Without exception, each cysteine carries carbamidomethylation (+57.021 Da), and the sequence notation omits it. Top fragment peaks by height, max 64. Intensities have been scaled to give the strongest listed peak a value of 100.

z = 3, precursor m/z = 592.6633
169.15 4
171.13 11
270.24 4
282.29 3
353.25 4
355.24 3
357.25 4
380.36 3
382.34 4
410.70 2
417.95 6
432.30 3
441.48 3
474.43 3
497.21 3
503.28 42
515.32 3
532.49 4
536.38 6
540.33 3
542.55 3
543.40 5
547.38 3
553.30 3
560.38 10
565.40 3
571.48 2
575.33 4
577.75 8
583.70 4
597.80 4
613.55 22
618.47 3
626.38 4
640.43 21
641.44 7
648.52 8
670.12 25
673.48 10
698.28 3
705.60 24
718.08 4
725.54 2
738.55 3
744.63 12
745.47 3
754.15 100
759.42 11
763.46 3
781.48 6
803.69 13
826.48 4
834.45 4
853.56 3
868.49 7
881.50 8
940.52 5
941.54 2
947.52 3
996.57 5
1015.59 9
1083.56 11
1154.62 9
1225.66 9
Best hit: AVVPAIAASDHALGAVASR
Confidence in the match: 0.99
PTMs: none | Precursor mass error: -0.5 ppm | Explained intensity: 63% | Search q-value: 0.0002 | Precursor neutral mass: 1774.968 Da | Order taken from the database: A1-V2, V16-R19
Interpreted peaks: 171.13 b2, 270.24 b3, 432.30 y4, 503.28 y5, 542.55 y11^2, 560.38 y6, 577.75 y12^2, 613.55 y13^2, 670.12 y14^2, 673.48 y7, 705.60 y15^2, 744.63 y8, 745.47 y8 isotope, 754.15 y16^2, 803.69 y17^2, 881.50 y9, 996.57 y10, 1083.56 y11, 1154.62 y12, 1225.66 y13

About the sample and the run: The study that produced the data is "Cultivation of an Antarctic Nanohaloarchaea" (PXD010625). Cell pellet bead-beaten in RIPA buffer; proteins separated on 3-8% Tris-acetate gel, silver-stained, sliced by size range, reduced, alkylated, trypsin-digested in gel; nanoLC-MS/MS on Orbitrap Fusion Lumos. Conditions of this sample: run type: fraction series; organism: Candidatus Nanohaloarchaeum antarcticus with Halorubrum lacusprofundi (enrichment co-culture); material: cells (whole cell protein extract); extract: SDS-PAGE gel slice, in-gel trypsin digest; fraction: gel slice below 52 kDa. Digestion was done with trypsin. Acquired on Orbitrap Fusion Lumos. Fragment m/z values are accurate only to about 0.5.